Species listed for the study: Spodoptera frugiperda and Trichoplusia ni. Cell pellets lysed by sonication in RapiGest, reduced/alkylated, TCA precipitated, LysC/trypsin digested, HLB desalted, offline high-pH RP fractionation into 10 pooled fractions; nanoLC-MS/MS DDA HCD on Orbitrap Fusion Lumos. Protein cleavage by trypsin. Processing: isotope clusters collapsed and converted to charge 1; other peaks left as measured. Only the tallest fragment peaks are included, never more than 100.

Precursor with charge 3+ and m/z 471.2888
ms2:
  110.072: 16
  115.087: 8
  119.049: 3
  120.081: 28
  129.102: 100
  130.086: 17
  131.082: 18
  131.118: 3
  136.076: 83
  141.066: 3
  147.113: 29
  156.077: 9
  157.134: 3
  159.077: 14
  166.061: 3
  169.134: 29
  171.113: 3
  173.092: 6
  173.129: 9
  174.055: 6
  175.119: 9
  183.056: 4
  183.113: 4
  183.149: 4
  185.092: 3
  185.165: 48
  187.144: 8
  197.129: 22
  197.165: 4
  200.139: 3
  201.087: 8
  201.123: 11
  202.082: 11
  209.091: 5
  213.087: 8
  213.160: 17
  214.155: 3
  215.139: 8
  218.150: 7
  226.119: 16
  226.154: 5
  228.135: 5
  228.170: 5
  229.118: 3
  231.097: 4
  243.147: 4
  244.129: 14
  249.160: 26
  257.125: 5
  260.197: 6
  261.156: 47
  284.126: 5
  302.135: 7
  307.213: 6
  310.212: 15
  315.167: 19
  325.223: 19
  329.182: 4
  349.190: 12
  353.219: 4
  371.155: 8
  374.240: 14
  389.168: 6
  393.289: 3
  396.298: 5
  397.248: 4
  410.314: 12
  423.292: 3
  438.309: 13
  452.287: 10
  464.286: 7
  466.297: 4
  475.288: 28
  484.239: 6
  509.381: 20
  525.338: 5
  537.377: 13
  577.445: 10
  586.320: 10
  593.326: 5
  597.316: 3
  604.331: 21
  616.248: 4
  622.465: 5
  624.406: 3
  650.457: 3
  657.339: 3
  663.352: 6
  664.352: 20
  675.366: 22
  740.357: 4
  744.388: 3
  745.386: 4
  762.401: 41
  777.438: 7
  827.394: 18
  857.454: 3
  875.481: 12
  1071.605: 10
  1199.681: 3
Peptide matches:
#1 IVKPVLSAETLNK	99%
Molecular formula: C64H114N16O19; Theoretical neutral mass: 1410.8446 Da; Error: -0.0 ppm; Observed mass: 1410.845 Da; Order not fixed by the main ion series: I1-V2
Annotation: 129.102 -> y_1-H2O | 130.086 -> y_1-NH3 | 131.082 -> y_2++ | 147.113 -> y_1 | 185.165 -> a_2 | 213.160 -> b_2 | 243.147 -> y_2-H2O | 244.129 -> y_2-NH3 | 261.156 -> y_2 | 284.126 -> internal AET-H2O | 302.135 -> internal AET | 310.212 -> internal PVL | 325.223 -> internal VKP | 329.182 -> y_6-H2O++ | 374.240 -> y_3 | 389.168 -> internal SAET | 397.248 -> internal PVLS | 410.314 -> a_4 | 438.309 -> b_4 | 475.288 -> y_4 | 509.381 -> a_5 | 537.377 -> b_5 | 586.320 -> y_5-H2O | 604.331 -> y_5 | 622.465 -> a_6 | 650.457 -> b_6 | 675.366 -> y_6 | 744.388 -> y_7-H2O | 762.401 -> y_7 | 875.481 -> y_8 | 1071.605 -> y_10